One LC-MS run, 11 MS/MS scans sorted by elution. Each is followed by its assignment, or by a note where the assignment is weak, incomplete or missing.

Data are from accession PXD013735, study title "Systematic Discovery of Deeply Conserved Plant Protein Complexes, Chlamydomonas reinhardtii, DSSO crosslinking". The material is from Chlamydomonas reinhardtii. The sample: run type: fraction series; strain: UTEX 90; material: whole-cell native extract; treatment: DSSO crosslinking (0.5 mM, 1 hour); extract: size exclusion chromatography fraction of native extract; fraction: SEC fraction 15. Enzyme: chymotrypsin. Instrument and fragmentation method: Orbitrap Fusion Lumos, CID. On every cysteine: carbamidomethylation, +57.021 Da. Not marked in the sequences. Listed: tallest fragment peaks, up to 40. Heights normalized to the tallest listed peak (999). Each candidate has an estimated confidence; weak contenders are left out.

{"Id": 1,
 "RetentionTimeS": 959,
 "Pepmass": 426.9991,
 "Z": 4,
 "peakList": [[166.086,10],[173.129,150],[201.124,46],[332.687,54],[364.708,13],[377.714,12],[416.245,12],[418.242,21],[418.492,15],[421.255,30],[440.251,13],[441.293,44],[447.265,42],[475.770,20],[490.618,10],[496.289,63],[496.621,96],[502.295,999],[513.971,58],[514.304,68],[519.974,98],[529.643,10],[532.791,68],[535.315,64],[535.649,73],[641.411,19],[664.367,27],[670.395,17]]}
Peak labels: y1 +F 166.086, y6 664.367, y6(2+) 332.687, y8(2+) +SK 440.251, y9(2+) +A 475.770, y10(2+) +N 532.791, y14(3+) 502.295, y15(3+) +V 535.315, b2 +TV 201.124, b6 641.411, b15(3+) 513.971, b5-NH3 496.289, a2 173.129, internal-GRVK 441.293, b15(3+) 13C 514.304, y15(3+) 13C 535.649
Proposed peptides:
- TVGRVKNASKPSVSKF	0.90
Mass error: -0.6 ppm | Bond coverage: 7 of 15 | Stretches of unproven order: G3-K6, S9-K10, P11-K15

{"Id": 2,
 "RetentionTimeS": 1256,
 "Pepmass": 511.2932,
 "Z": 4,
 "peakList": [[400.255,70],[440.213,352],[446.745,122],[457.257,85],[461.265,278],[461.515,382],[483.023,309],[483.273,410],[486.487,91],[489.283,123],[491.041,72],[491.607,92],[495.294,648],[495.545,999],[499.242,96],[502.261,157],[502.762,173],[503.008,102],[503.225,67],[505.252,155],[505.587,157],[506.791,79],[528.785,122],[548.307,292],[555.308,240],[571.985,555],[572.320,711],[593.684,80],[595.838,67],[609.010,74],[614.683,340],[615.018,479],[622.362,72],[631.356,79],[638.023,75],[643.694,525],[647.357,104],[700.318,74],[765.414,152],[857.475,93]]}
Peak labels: y10(2+) 595.838, y11(2+) +A 631.356, y13(3+) +PN 491.607, y14(2+) +G 765.414, y15(3+) +I 548.307, y16(2+) +A 857.475, y16(3+) 571.985, y17(3+) +K 614.683, y17(4+) 461.265, y18(3+) +S 643.694, y18(4+) 483.023, b4 400.255, precursor-CH4SO(4+) 495.294, precursor-H2O(4+) 506.791, y17(4+) 13C 461.515, y18(4+) 13C 483.273, precursor-CH4SO(4+) 13C 495.545, y16(3+) 13C 572.320, y17(3+) 13C 615.018
Proposed peptides:
- ISKAIGPNAKIERM(+15.99)RAASL	0.90
Mass error: -1.4 ppm | Bond coverage: 8 of 18 | Stretches of unproven order: P7-N8, K10-L19

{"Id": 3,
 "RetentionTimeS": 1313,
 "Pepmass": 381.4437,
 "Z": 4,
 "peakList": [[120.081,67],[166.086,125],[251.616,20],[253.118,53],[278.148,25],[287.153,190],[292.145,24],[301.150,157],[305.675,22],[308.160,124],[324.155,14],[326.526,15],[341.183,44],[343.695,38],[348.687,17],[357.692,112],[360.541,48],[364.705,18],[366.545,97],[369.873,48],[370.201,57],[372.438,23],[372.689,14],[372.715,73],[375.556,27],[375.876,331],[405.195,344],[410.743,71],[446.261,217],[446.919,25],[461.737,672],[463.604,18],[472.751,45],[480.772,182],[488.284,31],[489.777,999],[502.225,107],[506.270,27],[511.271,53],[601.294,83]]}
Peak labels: y1 +F 166.086, y6(2+) 405.195, y7(2+) +L 461.737, y7(3+) 308.160, y8(2+) +V 511.271, y8(3+) 341.183, b4 502.225, b4(2+) 251.616, b5 +V 601.294, b5(2+) 301.150, b6(2+) +L 357.692, b5-H2O(2+) 292.145, b6-H2O(2+) 348.687, imm. F 120.081
Proposed peptides:
- SREEVLGRNCRF	0.90
Mass error: -0.9 ppm | Bond coverage: 4 of 11 | Stretches of unproven order: S1-E4, G7-R11

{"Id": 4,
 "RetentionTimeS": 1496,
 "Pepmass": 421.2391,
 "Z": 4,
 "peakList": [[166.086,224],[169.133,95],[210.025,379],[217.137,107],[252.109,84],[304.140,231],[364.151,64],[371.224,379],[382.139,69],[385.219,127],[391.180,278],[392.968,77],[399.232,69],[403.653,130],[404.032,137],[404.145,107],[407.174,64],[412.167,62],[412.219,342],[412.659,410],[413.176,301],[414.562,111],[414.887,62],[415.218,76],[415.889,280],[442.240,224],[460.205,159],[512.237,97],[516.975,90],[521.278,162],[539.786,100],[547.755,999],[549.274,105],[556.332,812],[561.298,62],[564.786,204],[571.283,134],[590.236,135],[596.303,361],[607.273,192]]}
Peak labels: y9(2+) 556.332, y9(3+) 371.224, b3 +RDI 385.219, b4 +G 442.240, b5 +E 571.283
Proposed peptides:
- RDIGEPIKRRAEEL	0.60
- other	0.40

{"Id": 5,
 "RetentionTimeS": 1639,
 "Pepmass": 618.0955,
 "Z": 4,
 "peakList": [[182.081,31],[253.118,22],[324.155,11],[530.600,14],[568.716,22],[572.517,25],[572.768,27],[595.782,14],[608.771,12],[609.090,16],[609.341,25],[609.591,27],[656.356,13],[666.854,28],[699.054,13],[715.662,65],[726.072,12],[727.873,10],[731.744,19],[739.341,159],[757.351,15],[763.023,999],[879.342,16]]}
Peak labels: y12(2+) 727.873, y19(3+) 731.744
Proposed peptides:
- IYVKGKVVQPKQPDHTESRLF	0.60
- other	0.40

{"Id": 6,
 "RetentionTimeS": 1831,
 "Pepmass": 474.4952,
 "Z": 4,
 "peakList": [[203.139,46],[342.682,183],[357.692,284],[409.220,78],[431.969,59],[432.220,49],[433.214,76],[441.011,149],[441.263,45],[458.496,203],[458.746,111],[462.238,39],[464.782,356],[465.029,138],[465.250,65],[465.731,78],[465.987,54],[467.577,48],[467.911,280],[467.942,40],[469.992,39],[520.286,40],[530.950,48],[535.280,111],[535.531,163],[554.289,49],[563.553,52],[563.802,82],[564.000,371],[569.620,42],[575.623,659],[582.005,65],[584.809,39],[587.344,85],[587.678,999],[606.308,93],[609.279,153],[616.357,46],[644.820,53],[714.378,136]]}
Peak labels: y6(2+) 342.682, y9(2+) +ILE 520.286, y10(2+) +E 584.809, y15(3+) 575.623, y15(4+) 431.969, b11(2+) 606.308, precursor-CH4SO(4+) 458.496, precursor-H2O(4+) 469.992, y15(4+) 13C 432.220, precursor-CH4SO(4+) 13C 458.746
Proposed peptides:
- GIGHSM(+15.99)KEILEAHRGPF	0.90
Mass error: -0.1 ppm | Bond coverage: 4 of 16 | Stretches of unproven order: G1-I2, G3-K7, I9-E11, A12-F17

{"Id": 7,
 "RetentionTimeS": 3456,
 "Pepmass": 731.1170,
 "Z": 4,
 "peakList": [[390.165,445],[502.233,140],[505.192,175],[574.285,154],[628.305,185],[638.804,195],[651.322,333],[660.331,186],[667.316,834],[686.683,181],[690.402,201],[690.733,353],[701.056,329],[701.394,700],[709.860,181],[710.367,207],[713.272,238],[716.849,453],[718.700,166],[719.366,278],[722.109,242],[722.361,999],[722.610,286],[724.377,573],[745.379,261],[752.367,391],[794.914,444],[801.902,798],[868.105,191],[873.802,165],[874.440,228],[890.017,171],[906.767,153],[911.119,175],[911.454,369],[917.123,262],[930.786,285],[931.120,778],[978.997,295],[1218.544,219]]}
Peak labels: y10(2+) 574.285, y11(2+) +E 638.804, y12(2+) +G 667.316, y13(2+) +V 716.849, y14(2+) +A 752.367, y15(2+) +V 801.902, y26(3+) 917.123, b13(2+) 660.331, b14(2+) +V 709.860, b15(2+) +A 745.379, b16(2+) +V 794.914, b27(3+) 930.786, b13-H2O(2+) 651.322, b14(2+) 13C 710.367, b27(3+) 13C 931.120
Proposed peptides:
- ATESAEKPTFGTVVAVGEGREDEETKAL	0.90
Mass error: +3.0 ppm | Bond coverage: 8 of 27 | Stretches of unproven order: A1-T2, E3-V13, G19-A27

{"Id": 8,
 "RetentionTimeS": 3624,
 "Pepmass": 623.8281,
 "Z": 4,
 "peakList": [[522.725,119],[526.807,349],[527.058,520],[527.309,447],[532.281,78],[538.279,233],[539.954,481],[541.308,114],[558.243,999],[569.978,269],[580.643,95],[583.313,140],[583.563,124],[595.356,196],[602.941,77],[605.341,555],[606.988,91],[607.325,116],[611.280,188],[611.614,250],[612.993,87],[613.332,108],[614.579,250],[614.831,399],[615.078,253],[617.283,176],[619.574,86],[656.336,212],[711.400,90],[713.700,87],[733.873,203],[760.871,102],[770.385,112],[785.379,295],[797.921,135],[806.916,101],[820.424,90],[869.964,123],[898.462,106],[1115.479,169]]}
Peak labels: y11(2+) 733.873, y12(2+) +K 797.921, y12(3+) 532.281, y13(3+) +I 569.978, y14(3+) +E 612.993, b5 541.308, b6 +D 656.336, b7 +E 785.379, b8 +I 898.462, precursor-NH3(4+) 619.574, y14(3+) 13C 613.332
Proposed peptides:
- AREIADEIKNKLKEENWSRY	0.90
Mass error: +0.5 ppm | Bond coverage: 5 of 19 | Stretches of unproven order: A1-A5, N10-Y20

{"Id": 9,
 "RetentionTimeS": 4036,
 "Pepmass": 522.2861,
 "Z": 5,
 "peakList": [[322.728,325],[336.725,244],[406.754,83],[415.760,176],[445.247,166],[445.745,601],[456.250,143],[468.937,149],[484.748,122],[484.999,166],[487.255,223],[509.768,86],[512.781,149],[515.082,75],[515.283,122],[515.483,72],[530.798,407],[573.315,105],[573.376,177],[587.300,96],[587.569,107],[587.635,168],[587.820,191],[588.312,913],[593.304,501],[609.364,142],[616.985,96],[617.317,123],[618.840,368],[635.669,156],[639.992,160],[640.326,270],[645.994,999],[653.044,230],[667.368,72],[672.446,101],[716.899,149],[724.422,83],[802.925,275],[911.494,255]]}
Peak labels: y7(2+) 445.745, y9(2+) +GL 530.798, y10(2+) +D 588.312, y16(3+) 593.304, y17(3+) +A 616.985, y18(3+) +S 645.994, b5 573.376, b6 +V 672.446, b6(2+) 336.725, b8(2+) +SA 415.760, b12(2+) 618.840, b13(2+) +P 667.368, b13(3+) 445.247, b14(2+) +V 716.899, b16(2+) +DG 802.925, b17(3+) +L 573.315, b8-H2O(2+) 406.754, y17(3+) 13C 617.317
Proposed peptides:
- FLKLAVSAPHDGPVDGLPRIADRY	0.90
Mass error: -1.1 ppm | Bond coverage: 10 of 23 | Stretches of unproven order: F1-A5, P9-G12, P18-Y24

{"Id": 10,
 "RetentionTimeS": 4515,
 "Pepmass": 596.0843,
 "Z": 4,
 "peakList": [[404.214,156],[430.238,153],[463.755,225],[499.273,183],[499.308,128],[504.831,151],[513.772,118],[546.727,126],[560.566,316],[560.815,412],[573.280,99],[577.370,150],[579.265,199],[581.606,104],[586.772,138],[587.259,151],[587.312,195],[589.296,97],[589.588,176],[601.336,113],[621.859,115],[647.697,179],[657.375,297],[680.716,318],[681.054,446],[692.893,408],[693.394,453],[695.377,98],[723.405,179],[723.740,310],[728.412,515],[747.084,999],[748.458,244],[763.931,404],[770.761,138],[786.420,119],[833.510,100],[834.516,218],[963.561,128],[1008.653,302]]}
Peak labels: y11(2+) 621.859, y12(2+) +A 657.375, y13(2+) +A 692.893, y14(2+) +A 728.412, y15(2+) +A 763.931, y19(3+) 647.697, y20(3+) +V 680.716, y21(3+) +Q 723.405, y22(3+) +A 747.084, y22(4+) 560.566, y23(3+) +A 770.761, b10(2+) 463.755, b11(2+) +A 499.273, y22(4+) 13C 560.815, y20(3+) 13C 681.054, y13(2+) 13C 693.394, y21(3+) 13C 723.740
Proposed peptides:
- AAAQVKASQAAAALLDADKRVAEL	0.90
Mass error: +0.3 ppm | Bond coverage: 10 of 23 | Stretches of unproven order: K6-Q9, L14-L24

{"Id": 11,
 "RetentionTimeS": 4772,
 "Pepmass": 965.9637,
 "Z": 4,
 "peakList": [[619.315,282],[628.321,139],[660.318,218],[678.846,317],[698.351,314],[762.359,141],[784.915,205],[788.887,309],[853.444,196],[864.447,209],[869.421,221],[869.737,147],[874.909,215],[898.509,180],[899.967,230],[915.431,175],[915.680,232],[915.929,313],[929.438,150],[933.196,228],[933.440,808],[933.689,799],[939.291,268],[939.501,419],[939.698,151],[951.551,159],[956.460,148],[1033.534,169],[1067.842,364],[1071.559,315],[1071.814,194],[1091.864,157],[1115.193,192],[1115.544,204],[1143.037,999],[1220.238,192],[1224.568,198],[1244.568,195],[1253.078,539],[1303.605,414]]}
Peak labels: y7 660.318, y21(2+) 1143.037, y21(3+) 762.359, y22(2+) +Y 1224.568, y23(2+) +G 1253.078, y24(2+) +T 1303.605, b28(3+) 1067.842, b30(3+) +AA 1115.193, b33(3+) +GEE 1220.238, y23-NH3(2+) 1244.568
Proposed peptides:
- QILCPQTIDSVTGYPM(+15.99)DDPRCNVPRATVAAGEEAL	0.60
- other	0.40